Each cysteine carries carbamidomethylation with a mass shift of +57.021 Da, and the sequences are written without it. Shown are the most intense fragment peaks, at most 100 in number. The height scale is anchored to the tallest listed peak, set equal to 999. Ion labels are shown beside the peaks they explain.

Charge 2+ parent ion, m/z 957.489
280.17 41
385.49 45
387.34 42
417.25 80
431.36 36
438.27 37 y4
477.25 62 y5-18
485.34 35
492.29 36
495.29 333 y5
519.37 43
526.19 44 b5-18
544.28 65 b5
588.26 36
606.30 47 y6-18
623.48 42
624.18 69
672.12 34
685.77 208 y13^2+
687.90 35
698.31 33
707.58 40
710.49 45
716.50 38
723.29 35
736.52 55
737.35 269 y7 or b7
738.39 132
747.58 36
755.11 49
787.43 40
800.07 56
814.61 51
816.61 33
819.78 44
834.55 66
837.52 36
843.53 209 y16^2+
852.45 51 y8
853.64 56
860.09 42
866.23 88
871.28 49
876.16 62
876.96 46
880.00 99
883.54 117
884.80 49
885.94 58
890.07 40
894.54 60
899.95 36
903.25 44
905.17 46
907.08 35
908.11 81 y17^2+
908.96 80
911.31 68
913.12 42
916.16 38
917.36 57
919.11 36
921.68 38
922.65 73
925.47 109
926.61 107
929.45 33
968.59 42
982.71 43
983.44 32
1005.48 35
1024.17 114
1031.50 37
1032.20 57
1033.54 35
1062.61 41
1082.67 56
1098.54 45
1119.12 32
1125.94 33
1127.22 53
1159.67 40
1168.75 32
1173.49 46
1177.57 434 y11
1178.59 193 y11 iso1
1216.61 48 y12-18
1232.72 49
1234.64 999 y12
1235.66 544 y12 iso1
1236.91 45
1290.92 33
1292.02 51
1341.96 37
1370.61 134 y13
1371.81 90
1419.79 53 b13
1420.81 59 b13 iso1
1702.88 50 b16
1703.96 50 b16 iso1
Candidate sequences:
1. VESDLK[+8.0142]GPEVDIEGPEGK[+8.0142]	0.99
Mods: a heavy SILAC label on K6 and a heavy SILAC label on K18
Chemical formula: C69[13C]12H132N16[15N]4O32
Share of listed intensity explained: 50%
Protein match: Neuroblast differentiation-associated protein AHNAK (AHNAK, Q09666)
Order not fixed by the main ion series: S3-L5, P8-V10, D11-E13, P15-E16, G17-K18

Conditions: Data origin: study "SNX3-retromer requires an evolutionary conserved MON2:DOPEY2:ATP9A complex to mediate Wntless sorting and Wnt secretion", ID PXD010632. Material from Homo sapiens was analysed. Digest: trypsin. Data were collected with CID fragmentation on LTQ Orbitrap Velos. MS2 resolution: low (0.5 m/z tolerance).